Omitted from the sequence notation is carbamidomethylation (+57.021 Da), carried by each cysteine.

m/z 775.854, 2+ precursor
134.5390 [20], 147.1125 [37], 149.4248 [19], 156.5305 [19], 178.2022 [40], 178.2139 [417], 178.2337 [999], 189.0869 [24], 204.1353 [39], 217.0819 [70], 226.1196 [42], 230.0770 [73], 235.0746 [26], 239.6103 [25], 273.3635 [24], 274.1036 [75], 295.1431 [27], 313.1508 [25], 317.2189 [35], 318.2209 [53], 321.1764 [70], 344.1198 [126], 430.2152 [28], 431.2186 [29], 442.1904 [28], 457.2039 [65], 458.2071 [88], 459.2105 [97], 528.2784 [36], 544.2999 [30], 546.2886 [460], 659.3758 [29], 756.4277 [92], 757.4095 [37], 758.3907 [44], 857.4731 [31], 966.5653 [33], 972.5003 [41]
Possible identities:
  SEGASM[+15.9949]DTPIPQSSK 99%
PTMs: oxidation on M6
Molecular formula: C62H103N17O27S
Share of listed intensity explained: 29%
Backbone bonds with an ion: 9 of 14
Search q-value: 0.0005
Peptide ends: one end was not made by the enzyme
Residues the ladder does not order: S1-E2, A4-M6, P11-Q12
Marked peaks:
* 546.2886 = y5
* 756.4277 = y7
* 274.1036 = b3
* 217.0819 = b2
* 321.1764 = y3
* 972.5003 = y9
* 147.1125 = y1
* 528.2784 = y5-H2O
* 857.4731 = y8
* 659.3758 = y6
* 313.1508 = internal PQS
* 189.0869 = a2

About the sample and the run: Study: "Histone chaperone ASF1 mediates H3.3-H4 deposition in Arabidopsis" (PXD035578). Derived from Arabidopsis thaliana. The sample: strain: Col-0; method: IP-MS, 140 min gradient, Orbitrap. Peptides were produced with trypsin as the protease. Ions fragmented via HCD.